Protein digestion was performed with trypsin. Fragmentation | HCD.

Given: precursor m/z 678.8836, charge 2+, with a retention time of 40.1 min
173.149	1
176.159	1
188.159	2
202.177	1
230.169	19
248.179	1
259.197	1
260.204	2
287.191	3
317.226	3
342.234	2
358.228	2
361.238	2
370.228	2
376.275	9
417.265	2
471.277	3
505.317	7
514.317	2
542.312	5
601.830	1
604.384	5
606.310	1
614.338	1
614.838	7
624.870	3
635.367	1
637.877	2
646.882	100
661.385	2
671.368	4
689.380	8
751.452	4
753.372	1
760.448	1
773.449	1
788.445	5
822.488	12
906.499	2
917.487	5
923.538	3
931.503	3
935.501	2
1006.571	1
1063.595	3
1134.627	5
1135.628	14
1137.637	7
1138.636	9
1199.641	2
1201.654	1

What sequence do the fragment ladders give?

Converting the precursor at m/z 678.8836 (2+) to neutral mass gives 1355.753 Da.

Series: y; read from: C-terminus; start: water plus a proton (19.018):
y1 376.275: +357.257 = K(+229.16)
y2 505.317: +129.042 = E
y3 604.384: +99.067 = V
y4 751.452: +147.068 = F
y5 822.488: +71.036 = A
y6 923.538: +101.050 = T
How far from the last y ion to MH+? 433.22 = a gap, perhaps G + M(+15.99), after taking off the terminal +229.16

The b series goes from the N-terminus, and its starting value is a proton (1.007):
b1 287.191: +286.184 = G with the terminal +229.16
b? 606.310: +319.119 = an unread stretch
b? 753.372: +147.062 = F
Step from the final b ion to the whole peptide (MH+ - H2O): 585.38 = an unread stretch

Across the two ladders, b 287.191 to the complement of y 923.538: 147.04 = M(+15.99)

Record: peptide (+229.16)-GM(+15.99)TAFVEK(+229.16), matched; mass 1355.752 Da, calculated.

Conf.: 0.99
Identified fragments: 230.17 [cleaved tag], 259.20 [a1], 287.19 [b1], 370.23 [b2-CH4SO], 376.28 [y1], 471.28 [b3-CH4SO], 505.32 [y2], 542.31 [b4-CH4SO], 604.38 [y3], 606.31 [b4], 646.88 [prec-CH4SO²⁺], 689.38 [b5-CH4SO], 751.45 [y4], 753.37 [b5], 788.45 [b6-CH4SO], 822.49 [y5], 917.49 [b7-CH4SO], 923.54 [y6], 1006.57 [y7-CH4SO]